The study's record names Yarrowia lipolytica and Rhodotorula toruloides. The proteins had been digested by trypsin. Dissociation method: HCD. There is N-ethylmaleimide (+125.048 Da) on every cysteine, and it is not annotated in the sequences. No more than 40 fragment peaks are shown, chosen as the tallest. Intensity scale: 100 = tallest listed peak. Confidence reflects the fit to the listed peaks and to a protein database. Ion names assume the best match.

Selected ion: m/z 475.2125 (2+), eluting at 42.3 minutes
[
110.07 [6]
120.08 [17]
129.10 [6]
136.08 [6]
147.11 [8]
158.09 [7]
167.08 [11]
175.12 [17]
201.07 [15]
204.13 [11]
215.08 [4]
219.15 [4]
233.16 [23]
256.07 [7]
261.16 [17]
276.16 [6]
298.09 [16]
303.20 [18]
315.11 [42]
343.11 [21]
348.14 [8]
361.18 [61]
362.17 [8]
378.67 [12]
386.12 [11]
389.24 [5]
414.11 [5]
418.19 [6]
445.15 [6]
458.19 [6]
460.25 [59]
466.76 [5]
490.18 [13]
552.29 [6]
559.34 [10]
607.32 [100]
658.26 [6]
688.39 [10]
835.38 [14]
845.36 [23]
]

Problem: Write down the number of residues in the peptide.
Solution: Length: 7 residues.

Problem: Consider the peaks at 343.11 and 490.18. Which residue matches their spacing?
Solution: A difference of 147.07 is observed; it matches phenylalanine (F), residue mass 147.07.

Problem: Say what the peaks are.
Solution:
| m/z | ion |
|---|---|
| 607.32 | y5 |
| 361.18 | y3 |
| 460.25 | y4 |
| 315.11 | a2 |
| 343.11 | b2 |
| 175.12 | y1 |
| 120.08 | imm F |
| 835.38 | y6 |
| 490.18 | b3 |
| 158.09 | y1-NH3 |
| 418.19 | y6^2 |

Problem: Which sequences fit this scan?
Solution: NCFVGER - confident, 99%